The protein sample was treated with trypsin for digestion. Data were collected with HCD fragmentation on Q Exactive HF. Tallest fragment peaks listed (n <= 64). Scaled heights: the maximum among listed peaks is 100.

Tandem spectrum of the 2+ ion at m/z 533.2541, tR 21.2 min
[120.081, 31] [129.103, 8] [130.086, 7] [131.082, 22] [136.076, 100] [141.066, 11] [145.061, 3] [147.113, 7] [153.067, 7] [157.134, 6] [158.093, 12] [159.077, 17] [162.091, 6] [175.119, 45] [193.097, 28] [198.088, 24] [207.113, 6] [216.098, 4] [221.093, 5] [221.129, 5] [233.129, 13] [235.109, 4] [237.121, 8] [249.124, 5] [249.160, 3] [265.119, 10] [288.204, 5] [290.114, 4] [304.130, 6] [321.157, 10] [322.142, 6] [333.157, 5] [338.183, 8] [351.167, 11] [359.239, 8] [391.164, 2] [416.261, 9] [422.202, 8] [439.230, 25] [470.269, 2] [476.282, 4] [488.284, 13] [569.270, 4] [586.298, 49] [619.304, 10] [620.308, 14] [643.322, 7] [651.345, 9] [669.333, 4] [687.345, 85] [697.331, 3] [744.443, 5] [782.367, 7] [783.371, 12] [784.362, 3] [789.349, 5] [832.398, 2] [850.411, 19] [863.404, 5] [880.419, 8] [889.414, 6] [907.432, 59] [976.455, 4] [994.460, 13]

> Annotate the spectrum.
120.08 -> immonium F | 131.08 -> a2 | 136.08 -> immonium Y | 141.07 -> b2-H2O | 145.06 -> internal-SG | 158.09 -> y1-NH3 | 159.08 -> b2 | 175.12 -> y1 | 193.10 -> internal-GY-CO | 198.09 -> b3-H2O | 216.10 -> b3 | 221.09 -> internal-GY | 221.13 -> internal-TF-CO | 237.12 -> internal-YT-CO | 249.12 -> internal-TF | 265.12 -> internal-YT | 304.13 -> internal-GYT-H2O | 321.16 -> y2-NH3 | 322.14 -> internal-GYT | 338.18 -> y2 | 422.20 -> y3-NH3 | 439.23 -> y3 | 569.27 -> y4-NH3 | 586.30 -> y4 | 669.33 -> y5-H2O | 687.35 -> y5 | 832.40 -> y6-H2O | 850.41 -> y6 | 889.41 -> y7-H2O | 907.43 -> y7 | 976.46 -> y8-H2O | 994.46 -> y8

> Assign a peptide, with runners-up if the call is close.
ASGYTFTYR (0.99)

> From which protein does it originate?
Immunoglobulin heavy variable 1-45 (IGHV1-45, A0A0A0MS14), residues 43 to 51.

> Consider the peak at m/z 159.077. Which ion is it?
You are looking at b2 at m/z 159.077, which corresponds to the first 2 residues (AS), charge 1+.

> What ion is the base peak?
The ion observed at m/z 136.076 is immonium Y. It represents the immonium ion of tyrosine.

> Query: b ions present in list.
b2 and b3.